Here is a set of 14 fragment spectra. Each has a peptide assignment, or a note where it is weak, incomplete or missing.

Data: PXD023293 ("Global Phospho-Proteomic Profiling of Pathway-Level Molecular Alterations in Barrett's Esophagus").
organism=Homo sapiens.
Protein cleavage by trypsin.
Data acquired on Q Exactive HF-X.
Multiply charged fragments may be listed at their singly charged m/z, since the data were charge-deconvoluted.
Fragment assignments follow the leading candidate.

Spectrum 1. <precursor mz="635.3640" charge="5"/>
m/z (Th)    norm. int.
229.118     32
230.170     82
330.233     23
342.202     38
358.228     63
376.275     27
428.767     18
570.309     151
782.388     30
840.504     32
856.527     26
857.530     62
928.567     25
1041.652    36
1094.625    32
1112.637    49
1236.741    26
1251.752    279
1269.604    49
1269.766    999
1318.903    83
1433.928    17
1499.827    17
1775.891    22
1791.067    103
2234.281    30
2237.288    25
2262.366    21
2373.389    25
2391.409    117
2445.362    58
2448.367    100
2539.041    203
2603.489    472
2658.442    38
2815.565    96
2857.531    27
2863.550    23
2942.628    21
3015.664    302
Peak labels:
  376.275 y1 +K[TMT6plex]
  1318.903 y5
  1433.928 y6 +D
  1791.067 y9 +PME
  2262.366 y11 +NK[TMT6plex]
  2391.409 y12 +E
  2603.489 y14 +PD
  2815.565 y16 +PD
  358.228 b1 +[TMT6plex]-Q
  570.309 b3 +PD
  782.388 b5 +PD
  2373.389 y12-18
  330.233 a1
  230.170 whole tag
Call: [TMT6plex]-QPDPDENK[TMT6plex]PMEDK[TMT6plex]VK[TMT6plex]EK[TMT6plex]
Certainty: secure, 99%
Explained intensity: 34%
Backbone bonds with an ion: 8 of 16
Measured neutral mass: 3171.784 Da
Order taken from the database: P2-D3, P4-D5, N7-K8, P9-E11, K13-E16

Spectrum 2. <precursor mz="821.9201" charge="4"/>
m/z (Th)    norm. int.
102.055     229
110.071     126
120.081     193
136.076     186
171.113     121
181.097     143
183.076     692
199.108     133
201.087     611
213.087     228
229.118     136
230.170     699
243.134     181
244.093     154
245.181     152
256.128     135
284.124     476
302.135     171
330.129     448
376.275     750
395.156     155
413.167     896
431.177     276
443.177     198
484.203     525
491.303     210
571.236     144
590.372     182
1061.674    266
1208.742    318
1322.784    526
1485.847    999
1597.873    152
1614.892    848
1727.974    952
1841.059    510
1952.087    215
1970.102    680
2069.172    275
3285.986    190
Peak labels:
  376.275 y1 +K[TMT6plex]
  491.303 y2 +D
  590.372 y3 +V
  1061.674 y5 +NK[TMT6plex]
  1208.742 y6 +F
  1322.784 y7 +N
  1485.847 y8 +Y
  1614.892 y9 +E
  1727.974 y10 +L
  1841.059 y11 +I
  1970.102 y12 +E
  2069.172 y13 +V
  201.087 b2 +[Acetyl]-SA
  330.129 b3 +E
  431.177 b4 +T
  1597.873 y9-17
  1952.087 y12-18
  183.076 b2-18
  413.167 b4-18
  484.203 b5-18
  571.236 b6-18
  102.055 a1
  302.135 a3
  171.113 int. PT-28
  181.097 int. PT-18
  199.108 int. PT
  229.118 int. VE
  243.134 int. EI
  244.093 int. DQ
  256.128 int. GPT
  443.177 int. PTED
  120.081 imm. F
  136.076 imm. Y
  230.170 whole tag
Call: [Acetyl]-SAETASGPTEDQVEILEYNFNK[TMT6plex]VDK[TMT6plex]
Certainty: secure, 99%
Explained intensity: 91%
Backbone bonds with an ion: 15 of 24
Measured neutral mass: 3283.651 Da
Order taken from the database: S1-A2, A5-Q12, N21-K22

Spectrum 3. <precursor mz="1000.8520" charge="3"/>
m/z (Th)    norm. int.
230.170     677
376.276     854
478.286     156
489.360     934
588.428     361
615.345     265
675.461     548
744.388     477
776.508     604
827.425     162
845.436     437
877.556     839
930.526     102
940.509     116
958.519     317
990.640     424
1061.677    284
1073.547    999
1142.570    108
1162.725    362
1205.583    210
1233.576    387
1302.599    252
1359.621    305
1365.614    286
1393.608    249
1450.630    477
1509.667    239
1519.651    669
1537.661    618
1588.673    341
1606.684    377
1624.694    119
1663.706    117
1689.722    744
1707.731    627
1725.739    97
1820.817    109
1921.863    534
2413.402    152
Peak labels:
  376.276 y1 +K[TMT6plex]
  489.360 y2 +L
  588.428 y3 +V
  675.461 y4 +S
  776.508 y5 +T
  877.556 y6 +T
  990.640 y7 +L
  1061.677 y8 +A
  1162.725 y9 +T
  478.286 b2 +[TMT6plex]-TF
  615.345 b3 +H
  744.388 b4 +E
  845.436 b5 +T
  958.519 b6 +L
  1073.547 b7 +D
  1233.576 b8 +C[Carbamidomethyl]
  1393.608 b9 +C[Carbamidomethyl]
  1450.630 b10 +G
  1537.661 b11 +S
  1624.694 b12 +S
  1725.739 b13 +T
  827.425 b5-18
  940.509 b6-18
  1519.651 b11-18
  1606.684 b12-18
  1707.731 b13-18
  1820.817 b14-18
  1921.863 b15-18
  930.526 a6
  1205.583 a8
  1365.614 a9
  1509.667 a11
  230.170 whole tag
Call: [TMT6plex]-TFHETLDC[Carbamidomethyl]C[Carbamidomethyl]GSSTLTALTTSVLK[TMT6plex]
Certainty: secure, 99%
Explained intensity: 87%
Backbone bonds with an ion: 21 of 22
Measured neutral mass: 2999.534 Da
Order taken from the database: T1-F2

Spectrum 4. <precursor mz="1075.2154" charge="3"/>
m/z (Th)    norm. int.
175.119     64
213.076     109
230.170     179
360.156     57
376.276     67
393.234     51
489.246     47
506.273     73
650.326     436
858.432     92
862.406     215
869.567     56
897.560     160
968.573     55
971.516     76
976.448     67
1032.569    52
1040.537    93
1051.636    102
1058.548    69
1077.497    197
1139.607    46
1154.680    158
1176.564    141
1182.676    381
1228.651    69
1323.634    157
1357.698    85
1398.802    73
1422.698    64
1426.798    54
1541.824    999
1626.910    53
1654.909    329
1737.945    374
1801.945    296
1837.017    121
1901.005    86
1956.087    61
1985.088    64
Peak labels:
  175.119 y1 +R
  506.273 y4 +PAY
  650.326 y6 +GS
  862.406 y8 +PD
  976.448 y9 +N
  1077.497 y10 +T
  1176.564 y11 +V
  1323.634 y12 +F
  1422.698 y13 +V
  393.234 b1 +[TMT6plex]-Y
  897.560 b3 +FK[TMT6plex]
  1051.636 b5 +PG
  1182.676 b6 +M
  1426.798 b8 +PF
  1541.824 b9 +D
  1654.909 b10 +L
  1801.945 b11 +M[Oxidation]
  1901.005 b12 +V
  489.246 y4-17
  1737.945 b11-64
  1837.017 b12-64
  869.567 a3
  1154.680 a6
  1398.802 a8
  1626.910 a10
  360.156 int. PFD
  230.170 whole tag
Call: [TMT6plex]-YFK[TMT6plex]PGMPFDLM[Oxidation]VFVTNPDGSPAYR
Certainty: secure, 99%
Explained intensity: 84%
Backbone bonds with an ion: 16 of 23
Measured neutral mass: 3222.624 Da
Order taken from the database: F2-K3, P4-G5, P7-F8, P17-D18, G19-S20, P21-Y23

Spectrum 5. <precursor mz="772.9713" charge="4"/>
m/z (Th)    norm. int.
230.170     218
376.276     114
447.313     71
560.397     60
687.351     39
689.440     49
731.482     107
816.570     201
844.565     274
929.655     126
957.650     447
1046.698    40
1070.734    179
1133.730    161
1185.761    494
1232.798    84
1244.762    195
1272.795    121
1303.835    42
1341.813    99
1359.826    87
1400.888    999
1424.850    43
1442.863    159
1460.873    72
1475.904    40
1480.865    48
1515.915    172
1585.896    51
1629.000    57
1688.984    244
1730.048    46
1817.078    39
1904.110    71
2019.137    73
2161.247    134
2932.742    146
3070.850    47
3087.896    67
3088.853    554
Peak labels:
  376.276 y1 +K[TMT6plex]
  447.313 y2 +A
  560.397 y3 +L
  689.440 y4 +E
  1046.698 y5 +K[TMT6plex]
  1133.730 y6 +S
  1232.798 y7 +V
  1303.835 y8 +A
  1400.888 y9 +P
  1515.915 y10 +D
  1629.000 y11 +I
  1730.048 y12 +T
  1817.078 y13 +S
  1904.110 y14 +S
  2019.137 y15 +D
  731.482 b3 +[TMT6plex]-K[TMT6plex]GS
  844.565 b4 +L
  957.650 b5 +L
  1070.734 b6 +I
  1185.761 b7 +D
  1272.795 b8 +S
  1359.826 b9 +S
  1460.873 b10 +T
  1688.984 b12 +ID
  1341.813 b9-18
  1442.863 b10-18
  816.570 a4
  929.655 a5
  3088.853 precursor
  230.170 whole tag
Call: [TMT6plex]-K[TMT6plex]GSLLIDSSTIDPAVSK[TMT6plex]ELAK[TMT6plex]
Certainty: secure, 99%
Explained intensity: 87%
Backbone bonds with an ion: 18 of 20
Measured neutral mass: 3087.856 Da
Order taken from the database: K1-S3

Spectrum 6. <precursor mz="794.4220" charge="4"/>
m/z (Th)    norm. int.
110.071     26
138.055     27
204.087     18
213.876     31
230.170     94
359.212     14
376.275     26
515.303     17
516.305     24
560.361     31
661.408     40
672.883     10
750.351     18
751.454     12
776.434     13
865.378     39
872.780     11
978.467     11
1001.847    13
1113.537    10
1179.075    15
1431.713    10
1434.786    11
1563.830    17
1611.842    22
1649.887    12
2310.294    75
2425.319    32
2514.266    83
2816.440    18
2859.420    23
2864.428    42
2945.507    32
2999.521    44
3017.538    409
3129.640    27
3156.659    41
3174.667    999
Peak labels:
  376.275 y1 +K[TMT6plex]
  560.361 y3 +PS
  661.408 y4 +T
  776.434 y5 +D
  1611.842 y11
  2310.294 y15
  2425.319 y16 +D
  2816.440 y19 +FED
  359.212 b1 +[TMT6plex]-E
  750.351 b4 +FED
  865.378 b5 +D
  978.467 b6 +L
  1434.786 b8 +VK[TMT6plex]
  1563.830 b9 +E
  2514.266 b16
  3174.667 precursor
  230.170 whole tag
Call: [TMT6plex]-EFEDDLVK[TMT6plex]ESSSC[Carbamidomethyl]GK[TMT6plex]DTPSK[TMT6plex]
Certainty: secure, 99%
Explained intensity: 64%
Backbone bonds with an ion: 10 of 19
Measured neutral mass: 3173.659 Da
Order taken from the database: F2-D4, V7-K8, S10-K15, P18-S19

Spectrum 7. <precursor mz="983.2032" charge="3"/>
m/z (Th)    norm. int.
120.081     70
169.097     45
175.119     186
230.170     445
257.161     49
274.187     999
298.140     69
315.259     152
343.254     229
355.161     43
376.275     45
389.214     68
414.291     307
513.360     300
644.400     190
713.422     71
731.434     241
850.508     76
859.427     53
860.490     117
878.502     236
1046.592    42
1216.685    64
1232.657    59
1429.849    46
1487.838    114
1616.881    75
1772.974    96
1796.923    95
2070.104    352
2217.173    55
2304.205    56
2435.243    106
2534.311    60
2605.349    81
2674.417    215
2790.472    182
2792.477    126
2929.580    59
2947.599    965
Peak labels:
  175.119 y1 +R
  274.187 y2 +V
  389.214 y3 +D
  859.427 y7
  1216.685 y8 +K[TMT6plex]
  1487.838 y11 +SAL
  1616.881 y12 +E
  1772.974 y14 +GV
  2070.104 y17 +PAE
  2217.173 y18 +F
  2304.205 y19 +S
  2435.243 y20 +M
  2534.311 y21 +V
  2605.349 y22 +A
  343.254 b1 +[TMT6plex]-I
  414.291 b2 +A
  513.360 b3 +V
  644.400 b4 +M
  731.434 b5 +S
  878.502 b6 +F
  1046.592 b8 +PA
  1232.657 b10 +EG
  2674.417 b21
  257.161 y2-17
  713.422 b5-18
  860.490 b6-18
  315.259 a1
  850.508 a6
  2947.599 precursor
  169.097 int. PA
  298.140 int. PAE
  355.161 int. PAEG
  120.081 imm. F
  230.170 whole tag
Call: [TMT6plex]-IAVMSFPAEGVESALK[TMT6plex]NNIEDVR
Certainty: secure, 99%
Explained intensity: 92%
Backbone bonds with an ion: 16 of 22
Measured neutral mass: 2946.588 Da
Order taken from the database: P7-A8, S13-L15, N17-E20

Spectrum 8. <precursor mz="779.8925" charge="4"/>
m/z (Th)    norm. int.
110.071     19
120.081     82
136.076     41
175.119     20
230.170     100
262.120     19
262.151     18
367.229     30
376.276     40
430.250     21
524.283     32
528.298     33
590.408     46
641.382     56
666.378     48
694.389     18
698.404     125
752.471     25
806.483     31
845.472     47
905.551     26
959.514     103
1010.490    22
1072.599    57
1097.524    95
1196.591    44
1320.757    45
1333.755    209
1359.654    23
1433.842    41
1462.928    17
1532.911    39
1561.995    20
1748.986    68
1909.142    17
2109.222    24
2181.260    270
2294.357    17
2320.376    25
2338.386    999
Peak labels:
  175.119 y1 +R
  262.151 y2 +S
  524.283 y4 +YV
  694.389 y6 +GI
  1010.490 y9 +NDS
  1097.524 y10 +S
  1196.591 y11 +V
  1359.654 y12 +Y
  528.298 b4
  641.382 b5 +L
  698.404 b6 +G
  845.472 b7 +F
  959.514 b8 +N
  1072.599 b9 +I
  120.081 imm. F
  136.076 imm. Y
  230.170 whole tag
Call: [TMT6plex]-GPSGLGFNIVGGTDQQYVSNDSGIYVSR
Certainty: secure, 99%
Explained intensity: 30%
Backbone bonds with an ion: 14 of 27
Measured neutral mass: 3115.541 Da
Order taken from the database: G1-G4, V10-Q16, N20-S22, G23-I24, Y25-V26

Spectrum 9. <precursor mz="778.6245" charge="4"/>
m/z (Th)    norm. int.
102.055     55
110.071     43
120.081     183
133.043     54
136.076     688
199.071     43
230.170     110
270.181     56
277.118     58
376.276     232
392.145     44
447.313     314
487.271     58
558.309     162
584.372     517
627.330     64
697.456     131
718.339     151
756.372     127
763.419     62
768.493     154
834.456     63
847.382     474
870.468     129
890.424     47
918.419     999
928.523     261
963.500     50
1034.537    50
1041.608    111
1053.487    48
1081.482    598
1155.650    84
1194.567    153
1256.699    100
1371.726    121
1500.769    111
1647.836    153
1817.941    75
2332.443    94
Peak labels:
  870.468 y8
  763.419 b5
  834.456 b6 +A
  963.500 b7 +E
  1034.537 b8 +A
  102.055 imm. E
  120.081 imm. F
  133.043 imm. C(cam)
  136.076 imm. Y
  230.170 whole tag
Call: [TMT6plex]-VPSSYAEALC[Carbamidomethyl]GLC[Carbamidomethyl]GNFNGDPADDLALR
Certainty: uncertain, 60%
Measured neutral mass: 3110.469 Da

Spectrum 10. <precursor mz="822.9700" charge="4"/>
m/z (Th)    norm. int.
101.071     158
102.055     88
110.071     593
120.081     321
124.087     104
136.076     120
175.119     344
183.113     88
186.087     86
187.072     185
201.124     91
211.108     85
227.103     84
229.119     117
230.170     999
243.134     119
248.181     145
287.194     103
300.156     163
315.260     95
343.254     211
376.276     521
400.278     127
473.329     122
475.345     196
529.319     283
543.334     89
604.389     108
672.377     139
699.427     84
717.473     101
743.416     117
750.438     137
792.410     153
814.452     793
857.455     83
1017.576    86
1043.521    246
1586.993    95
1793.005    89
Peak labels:
  175.119 y1 +R
  287.194 b1 +[TMT6plex]-G
  400.278 b2 +I
  529.319 b3 +E
  699.427 b5 +LG
  814.452 b6 +D
  300.156 int. ELG
  101.071 imm. Q
  102.055 imm. E
  230.170 whole tag
Call: [TMT6plex]-GIELGDIQSSIESIK[TMT6plex]QTQEEIK[TMT6plex]R
Certainty: probable, 90%
Explained intensity: 40%
Backbone bonds with an ion: 6 of 22
Measured neutral mass: 3287.851 Da
Order taken from the database: L4-G5, I7-K22

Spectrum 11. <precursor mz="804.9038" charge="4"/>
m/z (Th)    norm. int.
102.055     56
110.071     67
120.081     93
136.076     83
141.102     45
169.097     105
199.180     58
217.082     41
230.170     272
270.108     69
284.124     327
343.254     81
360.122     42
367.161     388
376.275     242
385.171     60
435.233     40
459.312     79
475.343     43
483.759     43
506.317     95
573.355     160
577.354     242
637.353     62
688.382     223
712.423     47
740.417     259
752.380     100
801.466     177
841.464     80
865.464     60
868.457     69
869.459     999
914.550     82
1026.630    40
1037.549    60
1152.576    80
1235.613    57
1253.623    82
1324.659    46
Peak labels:
  376.275 y1 +K[TMT6plex]
  475.343 y2 +V
  360.122 b3 +[Acetyl]-MEG
  914.550 y12-17^2
  102.055 imm. E
  120.081 imm. F
  230.170 whole tag
Call: [Acetyl]-MEGGFGSDFGGSGSGK[TMT6plex]LDPGLIM[Oxidation]EQVK[TMT6plex]
Certainty: uncertain, 55%
Measured neutral mass: 3215.586 Da

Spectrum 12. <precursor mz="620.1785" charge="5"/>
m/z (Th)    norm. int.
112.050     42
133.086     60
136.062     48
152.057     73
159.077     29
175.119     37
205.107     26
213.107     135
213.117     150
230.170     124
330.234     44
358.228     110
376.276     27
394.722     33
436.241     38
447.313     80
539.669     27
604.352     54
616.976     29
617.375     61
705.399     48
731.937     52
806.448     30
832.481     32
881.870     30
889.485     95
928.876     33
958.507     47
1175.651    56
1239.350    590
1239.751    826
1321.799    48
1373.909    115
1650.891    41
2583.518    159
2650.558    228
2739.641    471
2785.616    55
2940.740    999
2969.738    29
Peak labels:
  376.276 y1 +K[TMT6plex]
  447.313 y2 +A
  1373.909 y6
  539.669 y9^3 +AGD
  1321.799 y16^2
  2739.641 y17 +P
  358.228 b1 +[TMT6plex]-Q
  2650.558 b16
  731.937 b9-18^2
  330.234 a1
  230.170 whole tag
Call: [TMT6plex]-QPPESLK[TMT6plex]LEAGDK[TMT6plex]K[TMT6plex]PDAK[TMT6plex]
Certainty: probable, 90%
Explained intensity: 25%
Backbone bonds with an ion: 6 of 17
Measured neutral mass: 3095.856 Da
Order taken from the database: P3-E9, A10-D12, K13-D16

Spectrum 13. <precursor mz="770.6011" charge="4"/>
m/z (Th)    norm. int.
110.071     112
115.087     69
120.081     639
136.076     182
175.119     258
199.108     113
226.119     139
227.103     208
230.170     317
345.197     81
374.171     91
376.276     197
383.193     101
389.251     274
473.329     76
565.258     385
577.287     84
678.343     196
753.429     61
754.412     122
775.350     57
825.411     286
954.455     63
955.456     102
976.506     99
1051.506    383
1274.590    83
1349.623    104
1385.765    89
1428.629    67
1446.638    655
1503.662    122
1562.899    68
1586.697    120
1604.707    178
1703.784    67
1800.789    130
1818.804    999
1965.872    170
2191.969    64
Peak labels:
  175.119 y1 +R
  565.258 y5
  678.343 y6 +L
  825.411 y7 +F
  954.455 y8 +E
  1051.506 y9 +P
  345.197 b1 +[TMT6plex]-D
  775.350 b5-64
  1274.590 b9-64
  374.171 int. FPE
  120.081 imm. F
  230.170 whole tag
Call: [TMT6plex]-DMM[Oxidation]SEIDRDGNGTVDFPEFLGMMAR
Certainty: uncertain, 50%
Alternatives: [TMT6plex]-DM[Oxidation]MSEIDRDGNGTVDFPEFLGMMAR - outside chance, 35%
Too few site-determining ions to place the modification firmly.
Measured neutral mass: 3078.375 Da

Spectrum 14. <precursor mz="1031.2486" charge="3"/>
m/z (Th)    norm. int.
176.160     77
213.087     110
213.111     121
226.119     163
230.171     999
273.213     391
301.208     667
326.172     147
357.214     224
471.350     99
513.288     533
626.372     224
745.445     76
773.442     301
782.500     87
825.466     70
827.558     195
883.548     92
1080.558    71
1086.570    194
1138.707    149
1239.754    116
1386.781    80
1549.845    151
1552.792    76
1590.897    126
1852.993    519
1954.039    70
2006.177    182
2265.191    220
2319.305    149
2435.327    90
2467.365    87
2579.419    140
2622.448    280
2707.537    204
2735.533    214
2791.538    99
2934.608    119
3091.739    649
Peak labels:
  357.214 y3 +PQL
  827.558 y5 +K[TMT6plex]L
  1138.707 y8 +PVD
  1239.754 y9 +T
  2006.177 y13
  2319.305 y16 +PTD
  2791.538 y20
  301.208 b1 +[TMT6plex]-A
  513.288 b3 +PD
  626.372 b4 +L
  773.442 b5 +F
  1086.570 b8 +PTD
  1590.897 b10 +FK[TMT6plex]
  1852.993 b12 +FD
  1954.039 b13 +T
  2265.191 b16 +PVD
  2622.448 b17 +K[TMT6plex]
  2735.533 b18 +L
  273.213 a1
  745.445 a5
  2707.537 a18
  3091.739 precursor
  213.087 int. PD
  226.119 int. PQ
  326.172 int. PDL
  471.350 int. K[TMT6plex]L
  782.500 int. PVDK[TMT6plex]L
  230.171 whole tag
Call: [TMT6plex]-APDLFPTDFK[TMT6plex]FDTPVDK[TMT6plex]LPQL
Certainty: secure, 99%
Explained intensity: 86%
Backbone bonds with an ion: 11 of 20
Measured neutral mass: 3090.724 Da
Order taken from the database: P2-D3, P6-D8, F9-K10, F11-D12, P14-D16, P19-L21